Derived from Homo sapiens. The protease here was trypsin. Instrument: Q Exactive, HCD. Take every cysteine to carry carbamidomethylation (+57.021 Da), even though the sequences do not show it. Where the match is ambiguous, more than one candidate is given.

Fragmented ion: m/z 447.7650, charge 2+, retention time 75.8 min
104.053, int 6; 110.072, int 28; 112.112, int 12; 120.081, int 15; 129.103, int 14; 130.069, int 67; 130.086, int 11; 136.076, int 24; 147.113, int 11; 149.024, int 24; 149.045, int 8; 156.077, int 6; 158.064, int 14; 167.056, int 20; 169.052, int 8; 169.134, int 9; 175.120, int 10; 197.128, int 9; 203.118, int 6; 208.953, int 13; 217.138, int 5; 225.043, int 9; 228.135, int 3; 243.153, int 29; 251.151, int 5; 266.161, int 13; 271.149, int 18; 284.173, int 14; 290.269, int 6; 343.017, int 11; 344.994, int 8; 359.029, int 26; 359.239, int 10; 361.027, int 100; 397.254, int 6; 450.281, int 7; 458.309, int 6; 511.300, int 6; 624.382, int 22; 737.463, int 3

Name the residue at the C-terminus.
Lysine, written K.

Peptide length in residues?
7 residues in total.

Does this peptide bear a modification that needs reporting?
Yep: an acetaldehyde adduct on the N-terminus.

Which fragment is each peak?
imm. M at 104.053; imm. H at 110.072; y(1)-H2O at 129.103; a(1) at 130.069; y(1)-NH3 at 130.086; y(1) at 147.113; b(1) at 158.064; a(2) at 243.153; y(2)-H2O at 266.161; b(2) at 271.149; y(2) at 284.173; y(3) at 397.254; y(4) at 511.300; y(5) at 624.382; y(6) at 737.463

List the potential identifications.
[+26.0157]-MLLNLHK, 0.85

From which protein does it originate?
26S proteasome non-ATPase regulatory subunit 14 (PSMD14, O00487), residues 216 to 222.

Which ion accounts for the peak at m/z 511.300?
m/z 511.300 is y(4): the last 4 residues (NLHK), charge 1+.

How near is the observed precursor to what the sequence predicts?
Calculated m/z: 447.7651; error: -0.3 ppm.